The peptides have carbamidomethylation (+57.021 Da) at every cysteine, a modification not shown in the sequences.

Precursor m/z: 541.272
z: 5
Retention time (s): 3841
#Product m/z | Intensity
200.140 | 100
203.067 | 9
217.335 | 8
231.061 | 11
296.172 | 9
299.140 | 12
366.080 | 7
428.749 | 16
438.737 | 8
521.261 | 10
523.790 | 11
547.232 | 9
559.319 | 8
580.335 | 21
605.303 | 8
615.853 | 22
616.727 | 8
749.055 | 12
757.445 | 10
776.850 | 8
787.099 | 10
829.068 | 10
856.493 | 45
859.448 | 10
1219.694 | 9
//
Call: NIDDGTTDRPYSHALVAGIDRYPR
Assignment confidence: 90%
PTMs: none | Elemental formula: C116H180N36O39 | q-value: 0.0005
Identified fragments:
ion	m/z
a2	200.140
y11(2+)	615.853
y10(2+)	580.335
y20(3+)	749.055
y9(2+)	523.790
internal-DD	231.061
y7-NH3	859.448
internal-DD-CO	203.067
y4(2+)	296.172
y7(2+)	438.737

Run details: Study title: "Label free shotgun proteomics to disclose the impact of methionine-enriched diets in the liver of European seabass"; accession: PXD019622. Sampled organism(s): Dicentrarchus labrax. Conditions of this sample: material: liver; time: 85 days of feeding. Protease used: trypsin. The mass spectrometer used for acquisition was Q Exactive.